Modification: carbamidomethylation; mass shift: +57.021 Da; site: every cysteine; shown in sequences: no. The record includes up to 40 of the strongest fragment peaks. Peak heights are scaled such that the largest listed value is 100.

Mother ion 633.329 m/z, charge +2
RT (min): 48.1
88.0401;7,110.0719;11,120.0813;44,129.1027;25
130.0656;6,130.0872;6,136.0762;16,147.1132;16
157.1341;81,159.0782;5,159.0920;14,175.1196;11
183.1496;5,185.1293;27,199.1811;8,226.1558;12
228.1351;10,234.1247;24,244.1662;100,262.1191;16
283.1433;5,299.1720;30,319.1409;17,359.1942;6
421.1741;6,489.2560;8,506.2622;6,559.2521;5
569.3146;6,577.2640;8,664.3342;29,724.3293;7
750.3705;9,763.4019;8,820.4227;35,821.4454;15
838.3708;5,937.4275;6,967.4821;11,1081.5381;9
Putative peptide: AINFGVGTFDPK
Chance of being right: 99%
Formula: C59H88N14O17; Monoisotopic mass: 1264.6452 Da; Share of listed intensity explained: 77%; Protein match: SRR1-like domain-containing protein (FUG_LOCUS220960, A0A2H3G3I0); Position in protein: 93-104; Organism: Gibberella zeae
Labelled peaks:
imm. D 88.0401
imm. F 120.0813
y1-18 129.1027
y1-17 130.0872
y1 147.1132
a2 157.1341
internal GT 159.0782
b2 185.1293
y2-18 226.1558
internal IN 228.1351
internal NF-28 234.1247
y2 244.1662
internal NF 262.1191
b3 299.1720
internal NFG 319.1409
y3 359.1942
internal GTFD 421.1741
y4 506.2622
y6 664.3342
y7 763.4019
y8 820.4227
y10 1081.5381

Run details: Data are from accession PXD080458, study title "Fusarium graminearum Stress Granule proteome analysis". The sample was obtained from Fusarium graminearum. Recorded for this sample: extract: stress granule-enriched fraction. Proteins were subjected to digestion with trypsin. The mass spectrometer was Q Exactive.